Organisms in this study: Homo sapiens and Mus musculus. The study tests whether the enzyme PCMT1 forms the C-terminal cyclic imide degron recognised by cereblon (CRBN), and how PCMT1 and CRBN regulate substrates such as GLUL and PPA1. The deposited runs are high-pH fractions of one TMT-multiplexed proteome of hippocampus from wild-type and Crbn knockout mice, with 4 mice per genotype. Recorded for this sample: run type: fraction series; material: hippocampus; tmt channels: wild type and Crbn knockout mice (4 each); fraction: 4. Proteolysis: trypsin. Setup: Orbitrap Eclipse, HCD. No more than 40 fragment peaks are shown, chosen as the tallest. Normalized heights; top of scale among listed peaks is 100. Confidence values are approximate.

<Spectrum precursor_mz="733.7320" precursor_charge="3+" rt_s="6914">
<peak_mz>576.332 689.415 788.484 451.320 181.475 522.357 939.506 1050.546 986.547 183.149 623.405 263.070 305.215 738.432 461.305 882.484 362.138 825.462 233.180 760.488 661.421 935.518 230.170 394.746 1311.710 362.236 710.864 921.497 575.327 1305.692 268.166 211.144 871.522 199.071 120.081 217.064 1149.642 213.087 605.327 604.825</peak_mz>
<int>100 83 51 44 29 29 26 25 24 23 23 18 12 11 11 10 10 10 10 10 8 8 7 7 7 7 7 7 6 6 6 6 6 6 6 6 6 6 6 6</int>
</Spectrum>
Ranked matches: {"[TMTpro]-GVDIVM[Oxidation]DPLGGSDTAK[TMTpro]": "99%"}
Mass error: -0.4 ppm | Explained intensity: 85% | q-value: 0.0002 | Measured neutral mass: 2198.174 Da | Order taken from the database: P8-L9
Peak assignments:
  576.332 b3
  689.415 b4
  788.484 b5
  451.320 y1
  522.357 y2
  939.506 y7
  1050.546 b7
  986.547 b7-CH4SO
  183.149 internal-PL-CO
  623.405 y3
  263.070 internal-M[Oxidation]D
  305.215 cleaved tag
  738.432 y4
  461.305 b2
  882.484 y6
  362.138 internal-VM[Oxidation]D
  825.462 y5
  760.488 a5
  661.421 a4
  935.518 b6
  362.236 b1
  921.497 y7-H2O
  575.327 y9 2+
  268.166 internal-PLG
  211.144 internal-PL
  871.522 b6-CH4SO
  1149.642 y9
  213.087 internal-DP